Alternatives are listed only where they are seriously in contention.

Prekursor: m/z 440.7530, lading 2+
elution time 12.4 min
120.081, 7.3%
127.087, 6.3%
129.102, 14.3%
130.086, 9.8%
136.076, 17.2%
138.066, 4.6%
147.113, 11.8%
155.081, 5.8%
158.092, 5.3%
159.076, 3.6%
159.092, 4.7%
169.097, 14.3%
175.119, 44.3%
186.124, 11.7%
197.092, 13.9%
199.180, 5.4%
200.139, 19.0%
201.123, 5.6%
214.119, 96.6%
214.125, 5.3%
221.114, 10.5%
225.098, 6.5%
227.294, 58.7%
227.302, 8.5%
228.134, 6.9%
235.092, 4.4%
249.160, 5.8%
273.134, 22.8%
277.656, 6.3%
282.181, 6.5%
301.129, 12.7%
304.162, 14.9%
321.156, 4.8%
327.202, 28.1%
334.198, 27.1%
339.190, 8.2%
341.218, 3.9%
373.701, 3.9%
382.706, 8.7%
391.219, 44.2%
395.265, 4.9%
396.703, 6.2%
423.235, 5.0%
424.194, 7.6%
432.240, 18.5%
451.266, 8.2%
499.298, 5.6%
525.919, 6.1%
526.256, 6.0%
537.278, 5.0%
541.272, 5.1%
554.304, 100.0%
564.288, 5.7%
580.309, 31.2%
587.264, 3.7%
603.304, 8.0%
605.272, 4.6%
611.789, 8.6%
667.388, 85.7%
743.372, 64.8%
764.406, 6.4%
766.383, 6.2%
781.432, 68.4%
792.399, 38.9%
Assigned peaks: 175.119 = y1; 304.162 = y2; 554.304 = y4; 277.656 = y4++; 667.388 = y5; 334.198 = y5++; 781.432 = y6; 391.219 = y6++; 214.119 = b2; 327.202 = b3; 158.092 = y1-NH3; 424.194 = y3-NH3; 537.278 = y4-NH3; 764.406 = y6-NH3; 382.706 = y6-NH3++; 197.092 = b2-NH3; 186.124 = a2; 432.240 = precursor-NH3++; 200.139 = internal-NL-CO; 228.134 = internal-NL; 341.218 = internal-NLL
Sequences that fit:
* VNLLHER: 98%
Modified residues: none
Molecular formula: C38H65N13O11
Theoretical neutral mass: 879.4926 Da
Bonds covered: 5 of 6
From protein: Protein Niban 1 (NIBAN1, Q9BZQ8)
Neutral mass: 879.491 Da
Residues the ladder does not order: L4-H5

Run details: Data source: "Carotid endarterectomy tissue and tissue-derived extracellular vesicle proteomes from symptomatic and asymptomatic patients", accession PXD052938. Species: Homo sapiens. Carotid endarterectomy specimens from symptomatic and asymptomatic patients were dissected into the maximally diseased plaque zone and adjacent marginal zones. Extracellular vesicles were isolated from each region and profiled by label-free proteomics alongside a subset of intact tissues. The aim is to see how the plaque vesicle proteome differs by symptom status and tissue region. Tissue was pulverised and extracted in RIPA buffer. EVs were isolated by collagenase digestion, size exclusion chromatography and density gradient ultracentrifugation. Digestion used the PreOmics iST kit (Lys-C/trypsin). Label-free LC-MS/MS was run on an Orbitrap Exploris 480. Cleavage enzyme: trypsin. How were the spectra acquired? On Orbitrap Exploris 480, using HCD.